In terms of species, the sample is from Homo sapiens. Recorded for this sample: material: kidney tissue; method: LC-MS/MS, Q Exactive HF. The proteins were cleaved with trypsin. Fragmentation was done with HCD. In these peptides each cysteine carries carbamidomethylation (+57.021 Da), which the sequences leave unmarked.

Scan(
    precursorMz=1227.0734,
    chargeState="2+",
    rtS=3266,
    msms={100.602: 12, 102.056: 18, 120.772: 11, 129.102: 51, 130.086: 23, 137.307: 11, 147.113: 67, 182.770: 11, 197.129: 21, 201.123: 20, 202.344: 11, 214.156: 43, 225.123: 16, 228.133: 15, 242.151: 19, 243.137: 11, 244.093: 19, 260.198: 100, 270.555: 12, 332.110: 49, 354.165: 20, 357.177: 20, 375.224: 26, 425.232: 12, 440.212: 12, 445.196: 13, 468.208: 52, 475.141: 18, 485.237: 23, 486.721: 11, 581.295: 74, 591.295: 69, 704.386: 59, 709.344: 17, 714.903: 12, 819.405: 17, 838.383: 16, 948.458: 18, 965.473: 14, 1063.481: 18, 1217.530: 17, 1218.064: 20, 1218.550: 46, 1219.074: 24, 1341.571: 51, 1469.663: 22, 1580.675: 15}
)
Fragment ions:
| m/z | ion |
|---|---|
| 102.06 | imm E |
| 129.10 | y1-H2O |
| 130.09 | y1-NH3 |
| 147.11 | y1 |
| 201.12 | int IS |
| 214.16 | a2 |
| 225.12 | b2-NH3 |
| 228.13 | int NL |
| 242.15 | b2 |
| 244.09 | int EN |
| 260.20 | y2 |
| 332.11 | int SED |
| 354.17 | b3-NH3 |
| 357.18 | int LEN |
| 375.22 | y3 |
| 445.20 | int EDIS |
| 468.21 | b4-NH3 |
| 485.24 | b4 |
| 581.30 | b5-NH3 |
| 591.30 | y5 |
| 704.39 | y6 |
| 709.34 | b6-H2O |
| 819.41 | y7 |
| 948.46 | y8 |
| 965.47 | b8-H2O |
| 1063.48 | y9 |
| 1218.06 | precursor-NH3 2+ |
| 1341.57 | y11 |
| 1469.66 | y12 |
Peptide call: QLENLEQQKYDDEDISEDIK selected as M+1 (90%)
Theoretical neutral mass: 2451.1289 Da | Bonds covered: 12 of 19 | Source protein: V-type proton ATPase subunit H (ATP6V1H, Q9UI12) | Protein positions: 317-336 | Measured neutral mass: 2452.132 Da (M+1 peak) | Residues the ladder does not order: Q1-L2, E3-N4, L5-Q8, Y10-D11, S16-E17